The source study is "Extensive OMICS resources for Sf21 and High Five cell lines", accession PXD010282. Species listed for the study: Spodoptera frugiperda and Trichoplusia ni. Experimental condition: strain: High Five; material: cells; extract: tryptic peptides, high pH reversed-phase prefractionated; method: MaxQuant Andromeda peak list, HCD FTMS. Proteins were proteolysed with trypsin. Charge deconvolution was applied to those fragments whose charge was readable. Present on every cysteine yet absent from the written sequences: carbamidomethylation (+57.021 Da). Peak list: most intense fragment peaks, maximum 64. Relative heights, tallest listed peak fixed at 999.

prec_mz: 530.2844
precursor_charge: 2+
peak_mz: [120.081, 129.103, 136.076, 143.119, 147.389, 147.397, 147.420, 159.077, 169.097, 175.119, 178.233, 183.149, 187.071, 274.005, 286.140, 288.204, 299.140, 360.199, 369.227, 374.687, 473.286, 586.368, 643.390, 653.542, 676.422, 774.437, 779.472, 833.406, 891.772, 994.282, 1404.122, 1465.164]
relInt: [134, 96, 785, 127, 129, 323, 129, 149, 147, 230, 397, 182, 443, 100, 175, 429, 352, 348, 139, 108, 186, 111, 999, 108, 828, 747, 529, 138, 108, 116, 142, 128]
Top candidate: GEVMGLLGGAR
P(correct): 99%
Close rivals: none
PTMs: none; Formula: C44H78N14O14S; Monoisotopic mass: 1058.5543 Da; Mass error: -0.0 ppm; Organism: Trichoplusia ni; Observed mass: 1058.554 Da; Order not fixed by the main ion series: G1-E2, G8-A10
Fragment matches: y7 643.390 | y8 774.437 | b2 187.071 | y4 360.199 | y1 175.119 | y5 473.286 | b3 286.140 | a2 159.077 | y6 586.368